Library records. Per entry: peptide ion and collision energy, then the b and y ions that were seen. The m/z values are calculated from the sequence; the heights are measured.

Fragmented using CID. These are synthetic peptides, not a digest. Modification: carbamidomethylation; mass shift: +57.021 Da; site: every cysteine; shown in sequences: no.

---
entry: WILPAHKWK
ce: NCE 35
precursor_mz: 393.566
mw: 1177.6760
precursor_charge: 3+
mz_values: [147.113, 167.100, 231.147, 300.171, 333.192, 335.195, 359.705, 383.722, 413.255, 440.264, 461.287, 496.806, 510.307, 581.345, 598.346, 669.383, 718.404, 766.436, 846.498]
intensity_values: [1, 1, 1, 14, 2, 1, 1, 20, 1, 100, 3, 56, 1, 1, 1, 1, 1, 4, 1]
label: ["y1", "y2++", "y3++", "b2", "y2", "y5++", "b6++", "y6++", "b3", "y7++", "y3", "y8++", "b4", "b5", "y4", "y5", "b6", "y6", "b7"]

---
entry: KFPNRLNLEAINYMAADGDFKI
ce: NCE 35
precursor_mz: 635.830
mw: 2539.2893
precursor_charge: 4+
mz_values: [187.115, 204.136, 215.127, 244.137, 252.822, 260.197, 276.171, 290.160, 322.187, 328.531, 371.545, 373.223, 383.193, 395.224, 407.265, 418.711, 432.919, 484.231, 487.266, 492.293, 522.292, 525.288, 556.814, 565.763, 568.968, 579.314, 592.333, 592.647, 616.326, 622.784, 643.367, 648.875, 654.668, 673.675, 679.326, 685.351, 694.341, 705.896, 712.018, 755.716, 756.452, 761.041, 765.378, 779.366, 787.428, 803.739, 804.739, 836.415, 852.948, 870.494, 888.467, 923.985, 949.472, 967.455, 981.499, 983.578, 1027.522, 1067.523, 1084.544, 1112.621, 1130.519, 1133.070, 1141.057, 1206.604, 1244.562]
intensity_values: [1, 1, 1, 1, 1, 2, 2, 1, 1, 1, 1, 1, 1, 1, 2, 2, 1, 2, 1, 1, 3, 15, 4, 2, 15, 14, 19, 19, 14, 3, 1, 4, 4, 1, 1, 1, 9, 15, 6, 2, 1, 16, 11, 1, 40, 100, 79, 13, 21, 2, 27, 2, 1, 2, 1, 1, 5, 12, 1, 1, 1, 1, 26, 1, 1]
label: ["b3++", "y3++", "b5+++", "b4++", "b6+++", "y2", "b2", "y5++", "b5++", "b8+++", "b9+++", "b3", "y7++", "b10+++", "y3", "y8++", "b11+++", "y9++", "b4", "b8++", "y4", "b13+++", "b9++", "y10++", "b14+++", "y5", "b10++", "b15+++", "b16+++", "y11++", "b5", "b11++", "b17+++", "b18+++", "y12++", "y18+++", "y6", "b12++", "b19+++", "y20+++", "b6", "b20+++", "y7", "y14++", "b13++", "b21+++", "y21+++", "y8", "b14++", "b7", "b15++", "b16++", "y17++", "y9", "b17++", "b8", "y18++", "b19++", "y19++", "b9", "y10", "y20++", "b20++", "y21++", "y11"]

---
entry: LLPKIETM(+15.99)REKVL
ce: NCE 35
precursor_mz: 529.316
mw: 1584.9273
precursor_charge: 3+
mz_values: [180.136, 227.175, 231.170, 283.207, 324.228, 359.265, 396.226, 398.252, 446.750, 452.323, 488.308, 511.271, 549.821, 565.407, 567.813, 631.860, 644.409, 678.389, 680.387, 694.450, 727.924, 736.929, 791.444, 795.497, 892.492, 942.533, 1021.535, 1134.619, 1227.677, 1262.714]
intensity_values: [1, 9, 1, 1, 1, 1, 1, 1, 5, 1, 1, 4, 1, 8, 10, 5, 1, 9, 100, 2, 4, 8, 1, 1, 1, 1, 1, 1, 1, 1]
label: ["y3++", "b2", "y2", "b5++", "b3", "y3", "y6++", "b7++", "y7++", "b4", "y4", "y8++", "b9++", "b5", "y9++", "y10++", "y5", "b11++", "y11++", "b6", "b12++", "y12++", "y6", "b7", "y7", "b8", "y8", "y9", "b10", "y10"]

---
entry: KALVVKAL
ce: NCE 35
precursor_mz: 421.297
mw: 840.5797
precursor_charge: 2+
mz_values: [132.102, 200.139, 203.139, 256.184, 265.189, 313.223, 320.231, 321.731, 331.234, 355.750, 357.250, 412.292, 430.302, 511.360, 529.371, 639.455, 642.455, 710.492, 713.492]
intensity_values: [10, 14, 32, 1, 1, 14, 1, 1, 27, 44, 1, 26, 30, 60, 32, 61, 72, 11, 100]
label: ["y1", "b2", "y2", "b5++", "y5++", "b3", "b6++", "y6++", "y3", "b7++", "y7++", "b4", "y4", "b5", "y5", "b6", "y6", "b7", "y7"]